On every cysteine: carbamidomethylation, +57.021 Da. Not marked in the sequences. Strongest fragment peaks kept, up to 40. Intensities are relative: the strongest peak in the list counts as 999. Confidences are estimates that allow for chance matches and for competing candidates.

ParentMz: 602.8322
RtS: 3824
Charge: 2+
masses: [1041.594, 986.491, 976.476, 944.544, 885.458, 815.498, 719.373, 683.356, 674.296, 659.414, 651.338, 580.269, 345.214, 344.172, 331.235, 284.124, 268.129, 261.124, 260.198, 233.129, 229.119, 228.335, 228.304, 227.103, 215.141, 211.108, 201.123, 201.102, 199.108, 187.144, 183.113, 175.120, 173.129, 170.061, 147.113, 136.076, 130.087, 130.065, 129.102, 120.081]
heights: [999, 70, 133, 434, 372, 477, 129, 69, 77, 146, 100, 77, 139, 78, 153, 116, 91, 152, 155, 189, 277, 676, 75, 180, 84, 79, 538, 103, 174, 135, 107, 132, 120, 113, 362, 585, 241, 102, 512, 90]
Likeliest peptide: YPEGVQSIALK
Confidence: 99%
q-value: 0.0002 | From protein: Large ribosomal subunit protein bL25 (rplY, A0AAX2J641) | Location: 163-173 | Species: Kingella kingae | Precursor neutral mass: 1203.650 Da | Residues whose order the peaks leave open: G4-V5, Q6-I8
What each peak is: 129.102: y1-H2O | 130.087: y1-NH3 | 136.076: imm. Y | 147.113: y1 | 173.129: int. SI-CO | 183.113: int. SI-H2O | 199.108: int. PE-CO | 201.123: int. SI | 227.103: int. PE | 233.129: a2 | 260.198: y2 | 261.124: b2 | 284.124: int. PEG | 331.235: y3 | 659.414: y6 | 815.498: y8 | 944.544: y9 | 1041.594: y10

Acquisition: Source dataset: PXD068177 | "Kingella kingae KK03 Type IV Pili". The sample is from Kingella kingae PYKK081. The sample: strain: KK03; genotype: wild type; material: purified type IV pili; medium: chocolate agar. Cleavage enzyme: trypsin. Spectra from Orbitrap Exploris 480.